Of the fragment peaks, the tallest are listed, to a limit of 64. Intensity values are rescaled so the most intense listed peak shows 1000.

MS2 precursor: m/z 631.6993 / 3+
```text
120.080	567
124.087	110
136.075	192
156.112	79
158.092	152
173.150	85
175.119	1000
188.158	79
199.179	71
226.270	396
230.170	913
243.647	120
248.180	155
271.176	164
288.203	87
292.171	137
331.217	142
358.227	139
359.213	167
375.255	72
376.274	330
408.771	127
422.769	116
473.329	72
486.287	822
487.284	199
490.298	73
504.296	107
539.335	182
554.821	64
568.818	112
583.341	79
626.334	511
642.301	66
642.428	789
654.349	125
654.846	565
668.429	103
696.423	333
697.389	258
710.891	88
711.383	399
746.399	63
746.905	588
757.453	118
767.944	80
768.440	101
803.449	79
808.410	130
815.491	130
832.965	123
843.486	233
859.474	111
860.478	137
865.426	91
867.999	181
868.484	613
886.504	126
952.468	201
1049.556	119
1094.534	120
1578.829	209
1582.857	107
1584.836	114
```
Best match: (+229.16)-EQK(+229.16)YEDGIALLR
Est. probability: 99%
Mods: a TMT 6/10/11-plex tag on the N-terminus and a TMT 6/10/11-plex tag on K3; Matched intensity: 51%; Cleavages seen: 10 of 11; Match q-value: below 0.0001; Species: Homo sapiens
Annotation: y1 (175.119), tag ion (230.170), y6 (642.428), y8-H2O (868.484), b9++ (746.905), b7++ (654.846), b6++ (626.334), b8++ (711.383), Y immonium (136.075), b1 (359.213), y2-NH3 (271.176), y1-NH3 (158.092), a1 (331.217), y8 (886.504), y9 (1049.556), y7 (757.453), b3++ (422.769), b5++ (568.818), b4++ (504.296), y11++ isotope (768.440), y2 (288.203), y11++ (767.944), b10++ (803.449)

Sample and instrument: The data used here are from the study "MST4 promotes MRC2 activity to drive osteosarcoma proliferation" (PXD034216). Source organism: Homo sapiens. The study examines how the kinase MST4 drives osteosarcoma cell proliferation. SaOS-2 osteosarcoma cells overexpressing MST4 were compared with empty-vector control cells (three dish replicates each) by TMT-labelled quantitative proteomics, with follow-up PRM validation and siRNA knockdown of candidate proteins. The sample: strain: SaOS-2; material: osteosarcoma cells; tmt mix: MST4 overexpression and empty vector control, three replicates each. Proteins were proteolysed with trypsin. Spectra were recorded on Orbitrap Fusion using HCD fragmentation.